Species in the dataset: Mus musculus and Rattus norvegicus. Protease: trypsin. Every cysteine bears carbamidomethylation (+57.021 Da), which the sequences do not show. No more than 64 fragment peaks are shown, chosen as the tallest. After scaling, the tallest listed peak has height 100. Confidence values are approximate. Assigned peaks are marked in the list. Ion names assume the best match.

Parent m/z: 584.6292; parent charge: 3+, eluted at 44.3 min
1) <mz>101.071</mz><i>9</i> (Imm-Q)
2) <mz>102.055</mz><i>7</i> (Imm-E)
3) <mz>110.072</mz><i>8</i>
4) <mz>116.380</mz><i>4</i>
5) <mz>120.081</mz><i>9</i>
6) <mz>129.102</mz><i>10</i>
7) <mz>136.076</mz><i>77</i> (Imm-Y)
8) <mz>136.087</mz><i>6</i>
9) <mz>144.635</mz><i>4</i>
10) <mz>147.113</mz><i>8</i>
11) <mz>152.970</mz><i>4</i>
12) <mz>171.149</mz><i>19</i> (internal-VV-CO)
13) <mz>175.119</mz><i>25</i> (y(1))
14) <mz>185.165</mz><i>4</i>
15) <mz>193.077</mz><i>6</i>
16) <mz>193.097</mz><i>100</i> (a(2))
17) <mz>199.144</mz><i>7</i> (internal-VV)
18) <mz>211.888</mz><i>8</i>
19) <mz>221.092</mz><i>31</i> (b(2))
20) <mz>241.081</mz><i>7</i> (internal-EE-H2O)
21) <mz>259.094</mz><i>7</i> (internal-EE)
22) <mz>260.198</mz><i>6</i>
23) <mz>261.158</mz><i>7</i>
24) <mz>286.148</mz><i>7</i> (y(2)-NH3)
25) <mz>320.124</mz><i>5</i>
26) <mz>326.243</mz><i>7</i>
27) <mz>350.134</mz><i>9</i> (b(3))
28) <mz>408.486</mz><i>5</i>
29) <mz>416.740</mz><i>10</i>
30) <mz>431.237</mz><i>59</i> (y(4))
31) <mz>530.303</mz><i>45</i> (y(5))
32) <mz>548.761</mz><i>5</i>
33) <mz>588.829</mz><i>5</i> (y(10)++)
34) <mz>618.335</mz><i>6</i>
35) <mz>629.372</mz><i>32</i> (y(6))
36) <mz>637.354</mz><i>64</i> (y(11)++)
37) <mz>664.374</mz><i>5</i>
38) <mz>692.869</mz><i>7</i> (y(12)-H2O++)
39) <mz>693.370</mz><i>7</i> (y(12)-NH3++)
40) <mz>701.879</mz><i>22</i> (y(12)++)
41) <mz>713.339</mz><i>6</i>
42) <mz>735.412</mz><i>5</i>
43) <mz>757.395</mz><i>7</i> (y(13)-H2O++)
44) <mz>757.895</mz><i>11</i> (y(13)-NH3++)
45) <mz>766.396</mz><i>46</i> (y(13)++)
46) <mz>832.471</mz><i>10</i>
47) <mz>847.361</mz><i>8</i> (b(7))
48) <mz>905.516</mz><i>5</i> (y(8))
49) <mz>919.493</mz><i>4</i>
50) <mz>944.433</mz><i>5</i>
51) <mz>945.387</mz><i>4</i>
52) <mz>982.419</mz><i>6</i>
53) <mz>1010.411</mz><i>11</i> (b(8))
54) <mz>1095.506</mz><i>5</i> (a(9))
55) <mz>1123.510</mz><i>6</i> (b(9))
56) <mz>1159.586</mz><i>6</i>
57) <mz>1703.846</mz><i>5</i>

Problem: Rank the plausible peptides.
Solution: {"GYEEPDRYIVVGAQR": 0.99}
Probably mixed in: YSSPANLYVR [z=2] - 664.374 y(5); 735.412 y(6); 832.471 y(7); 919.493 y(8)